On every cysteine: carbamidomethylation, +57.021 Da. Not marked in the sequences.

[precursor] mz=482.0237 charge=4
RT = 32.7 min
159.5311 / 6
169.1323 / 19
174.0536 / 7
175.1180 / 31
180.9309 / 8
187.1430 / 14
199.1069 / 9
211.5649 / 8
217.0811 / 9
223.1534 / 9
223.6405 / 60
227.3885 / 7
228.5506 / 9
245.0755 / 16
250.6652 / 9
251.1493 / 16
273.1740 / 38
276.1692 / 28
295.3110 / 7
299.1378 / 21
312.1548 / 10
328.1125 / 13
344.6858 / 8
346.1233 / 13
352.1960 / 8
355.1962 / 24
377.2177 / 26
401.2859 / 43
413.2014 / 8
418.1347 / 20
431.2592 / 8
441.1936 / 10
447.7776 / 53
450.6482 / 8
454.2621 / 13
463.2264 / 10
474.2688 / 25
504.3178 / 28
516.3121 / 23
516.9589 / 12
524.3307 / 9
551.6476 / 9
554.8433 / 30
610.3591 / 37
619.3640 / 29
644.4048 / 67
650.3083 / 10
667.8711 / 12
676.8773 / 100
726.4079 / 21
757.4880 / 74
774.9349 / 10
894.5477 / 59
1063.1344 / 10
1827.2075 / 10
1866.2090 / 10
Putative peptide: FKTPVDETLHLKDIIR
Match probability: 99%
Mods: none | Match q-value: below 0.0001 | From protein: Glutamate--tRNA ligase (gltX, A5FL73) | Residues: 164-179 | Residues whose order the peaks leave open: F1-K2
Peak annotations:
175.1180	y1
199.1069	internal-TP
217.0811	internal-DE-CO
223.1534	internal-LH-CO
245.0755	internal-DE
251.1493	internal-LH
276.1692	b2
312.1548	internal-PVD
328.1125	internal-DET-H2O
344.6858	b6²⁺
346.1233	internal-DET
352.1960	internal-TLH
377.2177	b3
401.2859	y3
413.2014	internal-TPVD
441.1936	internal-PVDE
447.7776	y7²⁺
474.2688	b4
504.3178	y8²⁺
516.3121	y4
516.9589	y13³⁺
554.8433	y9²⁺
610.3591	y10-H2O²⁺
619.3640	y10²⁺
644.4048	y5
667.8711	y11-H2O²⁺
676.8773	y11²⁺
726.4079	y12²⁺
757.4880	y6
774.9349	y13²⁺
894.5477	y7

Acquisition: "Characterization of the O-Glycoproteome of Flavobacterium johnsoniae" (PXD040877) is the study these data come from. Species: Flavobacterium johnsoniae UW101. Sample details: strain: UW101; material: soluble fraction; extract: SDS-PAGE gel bands, trypsin digest. Enzyme used for proteolysis: trypsin. Mass spectrometer: Orbitrap Fusion Lumos.